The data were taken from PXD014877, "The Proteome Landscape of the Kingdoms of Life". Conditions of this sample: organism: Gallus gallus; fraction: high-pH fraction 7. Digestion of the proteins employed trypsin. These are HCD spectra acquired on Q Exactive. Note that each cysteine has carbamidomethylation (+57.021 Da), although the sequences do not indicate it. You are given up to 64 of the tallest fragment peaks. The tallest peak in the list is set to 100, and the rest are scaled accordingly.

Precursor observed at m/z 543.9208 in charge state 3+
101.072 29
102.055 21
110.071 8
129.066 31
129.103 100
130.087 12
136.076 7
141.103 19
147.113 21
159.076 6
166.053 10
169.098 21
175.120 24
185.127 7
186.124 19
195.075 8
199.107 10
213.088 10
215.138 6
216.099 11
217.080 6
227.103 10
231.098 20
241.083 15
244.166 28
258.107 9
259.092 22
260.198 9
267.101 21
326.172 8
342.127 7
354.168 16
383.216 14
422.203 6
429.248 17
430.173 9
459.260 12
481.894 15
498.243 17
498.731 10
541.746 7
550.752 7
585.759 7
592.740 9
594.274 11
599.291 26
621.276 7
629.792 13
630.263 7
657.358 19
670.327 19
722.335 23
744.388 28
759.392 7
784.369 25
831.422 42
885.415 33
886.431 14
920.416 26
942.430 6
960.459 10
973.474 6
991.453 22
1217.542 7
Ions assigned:
- 175.120: y(1) +R
- 383.216: y(3) +AH
- 498.243: y(4) +D
- 599.291: y(5) +T
- 670.327: y(6) +A
- 784.369: y(7) +N
- 885.415: y(8) +T
- 550.752: y(10)++ +SQ
- 594.274: y(11)++ +S
- 629.792: y(12)++ +A
- 259.092: b(2) +EE
- 498.731: y(9)-NH3++
- 541.746: y(10)-H2O++
- 585.759: y(11)-NH3++
- 621.276: y(12)-NH3++
- 241.083: b(2)-H2O
- 354.168: b(3)-H2O
- 102.055: a(1)
- 231.098: a(2)
- 101.072: Imm-Q
- 110.071: Imm-H
First choice: EEIASSQTNATDAHR (almost certain)
Calculated monoisotopic mass: 1628.7390 Da | Intensity explained: 34% | Taxon: Gallus gallus | Precursor neutral mass: 1628.741 Da | Order taken from the database: S6-Q7, A13-H14